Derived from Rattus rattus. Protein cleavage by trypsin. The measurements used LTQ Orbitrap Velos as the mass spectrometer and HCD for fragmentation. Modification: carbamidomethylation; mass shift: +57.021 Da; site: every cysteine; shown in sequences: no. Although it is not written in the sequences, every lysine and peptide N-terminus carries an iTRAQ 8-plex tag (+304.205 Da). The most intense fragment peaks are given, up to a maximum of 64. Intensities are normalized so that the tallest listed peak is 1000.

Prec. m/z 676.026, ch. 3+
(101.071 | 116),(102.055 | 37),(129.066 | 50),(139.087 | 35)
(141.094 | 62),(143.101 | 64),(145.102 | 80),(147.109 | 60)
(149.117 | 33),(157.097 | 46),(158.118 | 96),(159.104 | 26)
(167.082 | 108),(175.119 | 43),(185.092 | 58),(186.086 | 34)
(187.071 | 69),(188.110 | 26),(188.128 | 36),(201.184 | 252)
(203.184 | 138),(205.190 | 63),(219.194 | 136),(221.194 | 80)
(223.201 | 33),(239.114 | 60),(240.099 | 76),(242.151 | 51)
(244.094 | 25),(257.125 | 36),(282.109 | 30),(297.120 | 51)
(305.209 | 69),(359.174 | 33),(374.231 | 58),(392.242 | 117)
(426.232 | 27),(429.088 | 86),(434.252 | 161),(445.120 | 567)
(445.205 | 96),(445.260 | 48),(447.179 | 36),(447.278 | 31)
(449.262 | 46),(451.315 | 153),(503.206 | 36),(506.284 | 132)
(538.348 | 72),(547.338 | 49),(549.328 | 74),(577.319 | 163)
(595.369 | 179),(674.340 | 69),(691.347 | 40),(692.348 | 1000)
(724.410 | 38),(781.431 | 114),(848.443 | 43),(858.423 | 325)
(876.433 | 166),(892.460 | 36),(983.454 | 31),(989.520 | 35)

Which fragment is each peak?
- 451.315: y1 +K
- 538.348: y2 +S
- 595.369: y3 +G
- 724.410: y4 +E
- 781.431: y5 +G
- 392.242: b1 +S
- 449.262: b2 +G
- 506.284: b3 +G
- 577.319: b4 +A
- 692.348: b5 +D
- 876.433: b7 +PS
- 989.520: b8 +L
- 892.460: y6-NH3
- 674.340: b5-H2O
- 858.423: b7-H2O
- 549.328: a4
- 848.443: a7
- 129.066: int GA
- 157.097: int PS-CO
- 167.082: int PS-H2O
- 185.092: int PS
- 186.086: int QG
- 187.071: int AD
- 242.151: int LQ
- 244.094: int GAD
- 257.125: int QQ
- 426.232: int PSLQ
- 101.071: imm. Q
- 102.055: imm. E
- 305.209: cleaved tag

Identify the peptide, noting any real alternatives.
1) SGGADPSLQQGEGSK | very strong

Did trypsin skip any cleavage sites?
None were missed.

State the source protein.
Signal recognition particle 19 kDa protein (Srp19, A0A8I6AFH8, Rattus norvegicus), residues 122 to 136 (shared; other genes: 1).

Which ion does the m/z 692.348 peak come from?
What appears at m/z 692.348 is b5, namely the first 5 residues (SGGAD), charge 1+.

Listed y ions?
y1, y2, y3, y4 and y5.